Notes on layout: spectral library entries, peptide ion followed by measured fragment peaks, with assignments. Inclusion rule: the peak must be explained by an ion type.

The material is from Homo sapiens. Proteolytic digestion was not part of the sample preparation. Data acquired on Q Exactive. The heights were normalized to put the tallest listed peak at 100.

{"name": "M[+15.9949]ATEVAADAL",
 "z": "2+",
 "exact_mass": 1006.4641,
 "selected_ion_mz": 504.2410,
 "productMz": [132.102,191.083,203.139,219.079,258.109,302.116,320.128,330.165,401.203,431.160,449.170,520.245,530.230,548.239,555.278,601.264,619.275,690.313,787.328,805.337],
 "rel_int": [70,18,42,28,32,11,12,15,10,23,46,40,31,82,19,48,100,23,16,59],
 "ann": ["y1","a2","y2","b2","internal AAD","b3-H2O","b3","internal TEV","internal ATEV","b4-H2O","b4","a5","b5-H2O","b5","b6-CH4SO","b6-H2O","b6","b7","b8-H2O","b8"]}
Probability correct: 99%